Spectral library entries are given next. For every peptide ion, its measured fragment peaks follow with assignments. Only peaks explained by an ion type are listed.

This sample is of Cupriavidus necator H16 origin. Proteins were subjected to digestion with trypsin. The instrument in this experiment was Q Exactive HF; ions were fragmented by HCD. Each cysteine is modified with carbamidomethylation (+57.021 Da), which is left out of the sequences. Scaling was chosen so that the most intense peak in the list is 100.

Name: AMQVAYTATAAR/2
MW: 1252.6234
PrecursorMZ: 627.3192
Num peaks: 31
101.0714 54 imm(Q)
104.0533 5 imm(M)
136.0758 9 imm(Y)
145.0972 4 int(TA-CO)
173.0923 5 int(TA)
175.0902 30 a2
175.1192 9 y1
200.1396 14 int(QV-CO)
203.0851 22 b2
228.1345 10 int(QV)
246.1566 3 y2
260.1065 11 int(MQ)
299.1715 6 int(QVA)
303.1483 3 a3
317.1935 5 y3
331.1435 58 b3
359.1752 3 int(MQV)
402.2173 4 a4
418.2408 9 y4
430.2119 12 b4
473.2540 3 a5
489.2784 16 y5
501.2487 5 b5
517.2755 22 y10-H2O²⁺
590.3259 35 y6
753.3895 62 y7
806.4203 3 y8-H2O
824.4265 100 y8
923.4949 54 y9
1034.5294 6 y10-NH3
1051.5530 17 y10
Certainty: almost certain